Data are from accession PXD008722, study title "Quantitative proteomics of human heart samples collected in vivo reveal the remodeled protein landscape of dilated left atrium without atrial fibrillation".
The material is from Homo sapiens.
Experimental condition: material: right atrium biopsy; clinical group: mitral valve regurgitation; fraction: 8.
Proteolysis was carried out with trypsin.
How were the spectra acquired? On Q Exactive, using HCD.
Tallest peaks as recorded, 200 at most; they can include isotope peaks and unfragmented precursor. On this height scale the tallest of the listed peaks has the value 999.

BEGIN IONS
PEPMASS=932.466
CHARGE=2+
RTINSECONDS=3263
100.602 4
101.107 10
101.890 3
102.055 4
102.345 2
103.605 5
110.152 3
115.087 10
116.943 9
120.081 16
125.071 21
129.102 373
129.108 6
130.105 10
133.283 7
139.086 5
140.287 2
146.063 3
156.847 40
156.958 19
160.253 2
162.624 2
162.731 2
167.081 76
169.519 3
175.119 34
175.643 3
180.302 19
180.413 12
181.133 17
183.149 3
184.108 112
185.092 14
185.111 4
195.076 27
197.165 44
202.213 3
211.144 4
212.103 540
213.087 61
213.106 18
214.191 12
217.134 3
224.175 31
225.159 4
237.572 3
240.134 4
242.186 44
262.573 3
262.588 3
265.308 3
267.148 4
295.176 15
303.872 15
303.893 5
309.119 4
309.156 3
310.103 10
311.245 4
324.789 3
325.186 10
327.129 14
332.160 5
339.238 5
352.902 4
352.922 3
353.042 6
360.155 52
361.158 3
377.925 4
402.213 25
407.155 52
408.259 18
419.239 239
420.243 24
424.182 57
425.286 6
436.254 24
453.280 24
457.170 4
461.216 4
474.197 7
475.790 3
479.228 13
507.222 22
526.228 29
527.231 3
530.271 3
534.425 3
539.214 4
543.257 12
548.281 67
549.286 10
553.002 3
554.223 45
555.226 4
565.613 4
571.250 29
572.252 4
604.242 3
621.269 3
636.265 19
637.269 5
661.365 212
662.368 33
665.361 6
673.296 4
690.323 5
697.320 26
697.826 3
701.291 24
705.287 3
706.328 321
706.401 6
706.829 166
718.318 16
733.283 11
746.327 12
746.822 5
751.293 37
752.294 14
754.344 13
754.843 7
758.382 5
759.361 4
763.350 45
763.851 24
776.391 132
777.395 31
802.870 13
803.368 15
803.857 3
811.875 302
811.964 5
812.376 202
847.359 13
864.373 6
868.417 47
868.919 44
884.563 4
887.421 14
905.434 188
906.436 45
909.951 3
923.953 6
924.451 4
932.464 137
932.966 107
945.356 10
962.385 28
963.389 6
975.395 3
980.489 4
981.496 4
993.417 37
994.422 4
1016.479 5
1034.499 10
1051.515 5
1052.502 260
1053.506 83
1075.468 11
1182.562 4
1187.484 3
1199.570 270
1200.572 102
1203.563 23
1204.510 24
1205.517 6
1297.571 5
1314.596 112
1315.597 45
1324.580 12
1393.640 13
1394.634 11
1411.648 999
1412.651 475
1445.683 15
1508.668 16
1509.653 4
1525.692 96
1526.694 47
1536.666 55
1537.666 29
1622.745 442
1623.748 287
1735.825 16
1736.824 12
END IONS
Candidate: KIPNPDFFEDLEPFR - confident, 99%
Mods: none
Calculated mass: 1862.9203 Da
Matched intensity: 84%
Cleavages seen: 13 of 14
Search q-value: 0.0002
Source protein: Calnexin (CANX, P27824)
Position in protein: 401-415
Species: Homo sapiens
Matched peaks:
101.11: a1
102.06: imm E
120.08: imm F
175.12: y1
183.15: internal IP-CO
184.11: internal PN-CO
185.09: internal PD-CO
185.11: internal PN-CO isotope
211.14: internal IP
212.10: internal PN
213.09: internal PD
213.11: internal PN isotope
214.19: a2
224.18: b2-H2O
225.16: b2-NH3
242.19: b2
309.16: internal PNP
311.25: a3
325.19: internal IPN
327.13: internal NPD
339.24: b3
360.16: internal PDF
361.16: internal PDF isotope
402.21: y3-NH3
419.24: y3
420.24: y3 isotope
424.18: internal FFE
425.29: a4
436.25: b4-NH3
453.28: b4
474.20: internal NPDF
507.22: internal PDFF
530.27: y4-H2O
539.21: internal DFFE
548.28: y4
549.29: y4 isotope
571.25: internal PNPDF
572.25: internal PNPDF isotope
636.27: internal PDFFE
637.27: internal PDFFE isotope
661.37: y5
662.37: y5 isotope
665.36: b6
697.32: y11-H2O++
697.83: y11-H2O++ isotope
706.33: y11++
706.83: y11++ isotope
718.32: internal PNPDFF
751.29: internal PDFFED
752.29: internal PDFFED isotope
754.34: y12-H2O++
754.84: y12-H2O++ isotope
758.38: y6-H2O
759.36: y6-NH3
763.35: y12++
763.85: y12++ isotope
776.39: y6
777.40: y6 isotope
802.87: y13-H2O++
803.37: y13-NH3++
811.88: y13++
812.38: y13++ isotope
868.42: y14++
868.92: y14++ isotope
887.42: y7-H2O
905.43: y7
906.44: y7 isotope
923.95: precursor-NH3++
924.45: precursor-NH3++ isotope
932.46: precursor++
932.97: precursor++ isotope
1034.50: y8-H2O
1052.50: y8
1053.51: y8 isotope
1199.57: y9
1200.57: y9 isotope
1203.56: b10
1297.57: y10-NH3
1314.60: y10
1315.60: y10 isotope
1393.64: y11-H2O
1394.63: y11-H2O isotope
1411.65: y11
1412.65: y11 isotope
1445.68: b12
1508.67: y12-NH3
1525.69: y12
1526.69: y12 isotope
1622.75: y13
1623.75: y13 isotope
1735.83: y14
1736.82: y14 isotope